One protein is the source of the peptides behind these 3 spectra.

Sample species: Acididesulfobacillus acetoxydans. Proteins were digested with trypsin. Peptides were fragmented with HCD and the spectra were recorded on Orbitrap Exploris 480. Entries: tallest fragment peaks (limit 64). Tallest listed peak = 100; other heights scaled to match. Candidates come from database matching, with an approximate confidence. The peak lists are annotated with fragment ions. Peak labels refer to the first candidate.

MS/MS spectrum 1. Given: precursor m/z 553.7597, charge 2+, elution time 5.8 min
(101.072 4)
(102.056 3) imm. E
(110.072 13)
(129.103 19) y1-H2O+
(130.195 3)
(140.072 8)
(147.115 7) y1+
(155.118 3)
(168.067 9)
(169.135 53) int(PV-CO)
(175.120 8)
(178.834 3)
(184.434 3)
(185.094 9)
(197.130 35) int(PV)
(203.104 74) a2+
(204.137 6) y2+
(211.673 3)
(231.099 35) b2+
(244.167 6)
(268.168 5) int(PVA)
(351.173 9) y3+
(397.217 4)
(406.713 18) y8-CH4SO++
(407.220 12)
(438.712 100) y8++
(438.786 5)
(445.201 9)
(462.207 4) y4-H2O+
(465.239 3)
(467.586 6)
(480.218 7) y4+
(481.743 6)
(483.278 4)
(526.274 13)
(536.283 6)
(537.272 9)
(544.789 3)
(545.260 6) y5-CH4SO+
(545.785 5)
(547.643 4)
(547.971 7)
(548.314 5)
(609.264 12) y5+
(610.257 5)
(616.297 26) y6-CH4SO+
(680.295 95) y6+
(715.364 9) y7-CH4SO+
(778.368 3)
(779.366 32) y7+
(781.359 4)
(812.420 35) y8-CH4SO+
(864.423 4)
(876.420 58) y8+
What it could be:
  TEPVAEEM(ox)GK (very strong, 99%)

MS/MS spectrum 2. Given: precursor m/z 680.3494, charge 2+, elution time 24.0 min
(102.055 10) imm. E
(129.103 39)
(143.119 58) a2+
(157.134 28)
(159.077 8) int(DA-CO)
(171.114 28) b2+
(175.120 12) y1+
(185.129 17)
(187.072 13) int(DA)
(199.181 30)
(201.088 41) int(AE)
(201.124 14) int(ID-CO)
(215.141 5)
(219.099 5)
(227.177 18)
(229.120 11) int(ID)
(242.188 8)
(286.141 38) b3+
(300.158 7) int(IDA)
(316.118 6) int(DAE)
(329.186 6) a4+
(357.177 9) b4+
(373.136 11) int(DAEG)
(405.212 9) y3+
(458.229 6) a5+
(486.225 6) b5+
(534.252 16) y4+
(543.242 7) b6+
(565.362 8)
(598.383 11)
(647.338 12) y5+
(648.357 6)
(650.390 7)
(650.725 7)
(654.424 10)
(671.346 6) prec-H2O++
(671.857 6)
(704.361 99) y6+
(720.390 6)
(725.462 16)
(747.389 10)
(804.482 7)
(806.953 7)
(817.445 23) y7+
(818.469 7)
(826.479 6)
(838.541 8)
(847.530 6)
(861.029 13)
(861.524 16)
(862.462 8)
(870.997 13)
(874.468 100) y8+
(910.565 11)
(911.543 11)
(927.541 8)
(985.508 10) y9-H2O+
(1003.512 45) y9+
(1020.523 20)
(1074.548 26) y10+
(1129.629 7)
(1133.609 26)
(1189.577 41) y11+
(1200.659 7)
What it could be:
  GIDAEGLGLETER (very strong, 99%)

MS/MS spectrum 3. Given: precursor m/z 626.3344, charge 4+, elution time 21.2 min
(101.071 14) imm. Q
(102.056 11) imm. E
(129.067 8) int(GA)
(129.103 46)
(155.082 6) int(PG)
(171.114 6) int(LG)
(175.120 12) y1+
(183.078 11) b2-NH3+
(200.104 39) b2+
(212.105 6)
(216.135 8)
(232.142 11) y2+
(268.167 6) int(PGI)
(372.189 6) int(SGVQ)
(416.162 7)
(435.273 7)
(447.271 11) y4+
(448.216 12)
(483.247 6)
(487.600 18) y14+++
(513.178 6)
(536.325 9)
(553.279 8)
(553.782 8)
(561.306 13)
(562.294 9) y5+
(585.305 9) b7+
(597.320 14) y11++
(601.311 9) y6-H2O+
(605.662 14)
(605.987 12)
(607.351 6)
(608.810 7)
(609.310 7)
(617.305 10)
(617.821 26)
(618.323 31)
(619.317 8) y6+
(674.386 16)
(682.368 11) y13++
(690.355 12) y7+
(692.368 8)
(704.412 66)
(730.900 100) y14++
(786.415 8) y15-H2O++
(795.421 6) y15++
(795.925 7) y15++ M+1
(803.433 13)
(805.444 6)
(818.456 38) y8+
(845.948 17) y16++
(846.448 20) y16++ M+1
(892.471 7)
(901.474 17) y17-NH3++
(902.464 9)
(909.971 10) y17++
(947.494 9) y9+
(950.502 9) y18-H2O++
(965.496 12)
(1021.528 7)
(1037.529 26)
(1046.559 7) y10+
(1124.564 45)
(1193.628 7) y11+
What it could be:
  AQLGASGVQTEPGIFVEKAGDKSGR (very strong, 99%)
Probably mixed in: KSSFELLSEGR, charge 2, m/z 626.83; its peaks: 216.14 b2+, 448.22 y4+, 674.39 y6+, 692.37 b6+, 803.43 y7+, 805.44 b7+, 1021.53 b9+, 1037.53 y9+, 1124.56 y10+

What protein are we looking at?
Dihydrolipoyl dehydrogenase (DEACI_0206, A0A8S0Y4F7).

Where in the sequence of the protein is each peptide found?
AQLGASGVQTEPGIFVEKAGDKSGR (135-159), TEPVAEEMGK (175-184), GIDAEGLGLETER (334-346).

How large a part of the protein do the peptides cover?
Together they cover 48 out of 520 residues (9%).